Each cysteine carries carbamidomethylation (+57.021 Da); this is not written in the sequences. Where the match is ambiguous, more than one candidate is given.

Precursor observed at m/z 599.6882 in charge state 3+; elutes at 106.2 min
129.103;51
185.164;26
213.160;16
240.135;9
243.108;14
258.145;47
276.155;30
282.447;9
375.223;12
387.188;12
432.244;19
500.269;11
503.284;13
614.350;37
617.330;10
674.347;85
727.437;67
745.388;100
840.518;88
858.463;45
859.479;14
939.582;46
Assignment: KVSLADLIVLAGNAGVEK - 99%
PTMs: none; Chemical formula: C80H141N21O25; Theoretical neutral mass: 1796.0407 Da; Mass error: +1.1 ppm; Backbone bonds with an ion: 11 of 17; Neutral mass: 1796.043 Da
What each peak is: 745.388 y8 | 840.518 b8 | 674.347 y7 | 727.437 b7 | 129.103 y1-H2O | 258.145 y2-H2O | 939.582 b9 | 858.463 y9 | 614.350 b6 | 276.155 y2 | 185.164 internal-IV-CO | 432.244 y4 | 213.160 internal-IV | 243.108 internal-AGN | 503.284 y5 | 387.188 internal-SLAD | 375.223 y3 | 617.330 y6

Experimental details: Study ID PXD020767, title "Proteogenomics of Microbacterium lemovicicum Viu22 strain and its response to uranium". The sample derives from Microbacterium sp. LEw-1055. The sample: strain: Viu22. The proteins underwent trypsin digestion. MS used: Q Exactive HF.